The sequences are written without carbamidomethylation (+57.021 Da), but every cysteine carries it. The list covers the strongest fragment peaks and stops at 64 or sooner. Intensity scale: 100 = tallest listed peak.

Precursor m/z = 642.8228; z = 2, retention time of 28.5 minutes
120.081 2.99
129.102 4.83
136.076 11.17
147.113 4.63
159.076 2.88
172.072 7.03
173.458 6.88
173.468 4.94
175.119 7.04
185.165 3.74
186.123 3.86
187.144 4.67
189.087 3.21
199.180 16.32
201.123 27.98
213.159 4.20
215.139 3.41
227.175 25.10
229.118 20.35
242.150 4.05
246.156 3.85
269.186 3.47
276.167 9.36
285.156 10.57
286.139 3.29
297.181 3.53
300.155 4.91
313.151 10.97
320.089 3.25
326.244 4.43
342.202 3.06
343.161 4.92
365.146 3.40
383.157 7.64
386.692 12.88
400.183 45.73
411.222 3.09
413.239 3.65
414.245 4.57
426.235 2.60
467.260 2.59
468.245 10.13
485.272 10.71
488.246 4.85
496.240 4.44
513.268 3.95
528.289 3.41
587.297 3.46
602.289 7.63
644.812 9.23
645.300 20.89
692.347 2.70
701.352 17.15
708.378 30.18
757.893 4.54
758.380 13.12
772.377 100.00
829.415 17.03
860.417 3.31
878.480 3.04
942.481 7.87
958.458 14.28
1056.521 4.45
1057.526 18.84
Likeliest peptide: DINGLPM[+15.9949]NPAAR (confident, 99%)
Molecular formula: C53H89N17O18S; Theoretical neutral mass: 1283.6292 Da; Precursor error: +1.4 ppm; Matched intensity: 50%; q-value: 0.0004
Interpreted peaks: 172.072 is int NG; 175.119 is y1; 201.123 is a2; 229.118 is b2; 246.156 is y2; 285.156 is int ING; 343.161 is b3; 383.157 is b4-17; 386.692 is y7^2+; 400.183 is b4; 414.245 is y4; 485.272 is a5; 496.240 is b5-17; 513.268 is b5; 528.289 is y5; 708.378 is y7-64; 772.377 is y7; 878.480 is y9-64; 942.481 is y9; 1056.521 is y10

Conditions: The digest was prepared with trypsin. The fragmentation method was HCD, and the measurements were made on Orbitrap Fusion.